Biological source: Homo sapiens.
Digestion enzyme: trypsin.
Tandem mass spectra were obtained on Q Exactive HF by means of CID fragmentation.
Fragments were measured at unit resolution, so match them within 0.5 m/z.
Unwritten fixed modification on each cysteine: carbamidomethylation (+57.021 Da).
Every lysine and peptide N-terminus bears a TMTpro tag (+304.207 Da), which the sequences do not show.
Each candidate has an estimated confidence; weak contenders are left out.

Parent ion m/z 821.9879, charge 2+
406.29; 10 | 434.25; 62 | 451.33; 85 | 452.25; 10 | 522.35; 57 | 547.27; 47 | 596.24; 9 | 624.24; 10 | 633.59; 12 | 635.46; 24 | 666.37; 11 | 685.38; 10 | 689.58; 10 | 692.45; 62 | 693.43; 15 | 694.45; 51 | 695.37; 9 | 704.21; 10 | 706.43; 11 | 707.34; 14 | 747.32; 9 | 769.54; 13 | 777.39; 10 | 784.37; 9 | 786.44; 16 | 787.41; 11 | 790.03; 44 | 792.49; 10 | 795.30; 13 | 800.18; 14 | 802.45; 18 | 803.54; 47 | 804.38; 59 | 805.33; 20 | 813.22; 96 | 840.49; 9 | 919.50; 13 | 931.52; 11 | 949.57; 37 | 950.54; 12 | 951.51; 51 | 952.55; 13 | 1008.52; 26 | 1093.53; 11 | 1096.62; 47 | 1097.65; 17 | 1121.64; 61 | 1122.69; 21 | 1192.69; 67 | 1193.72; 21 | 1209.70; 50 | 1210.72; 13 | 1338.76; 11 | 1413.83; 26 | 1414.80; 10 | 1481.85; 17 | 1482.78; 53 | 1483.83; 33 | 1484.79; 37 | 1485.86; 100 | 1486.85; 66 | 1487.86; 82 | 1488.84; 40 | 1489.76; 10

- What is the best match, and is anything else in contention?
  ELFEQGLAK (prob. 99%)

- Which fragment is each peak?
  406.29 -> a1, 434.25 -> b1, 451.33 -> y1, 452.25 -> y1 iso1, 522.35 -> y2, 547.27 -> b2, 635.46 -> y3, 666.37 -> a3, 692.45 -> y4, 693.43 -> y4 iso1, 694.45 -> b3, 695.37 -> b3 iso1, 813.22 -> prec-H2O^2, 931.52 -> y6-H2O, 949.57 -> y6, 950.54 -> y6 iso1, 951.51 -> b5, 952.55 -> b5 iso1, 1008.52 -> b6, 1096.62 -> y7, 1097.65 -> y7 iso1, 1121.64 -> b7, 1122.69 -> b7 iso1, 1192.69 -> b8, 1193.72 -> b8 iso1, 1209.70 -> y8, 1210.72 -> y8 iso1

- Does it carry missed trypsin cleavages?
  No site was missed.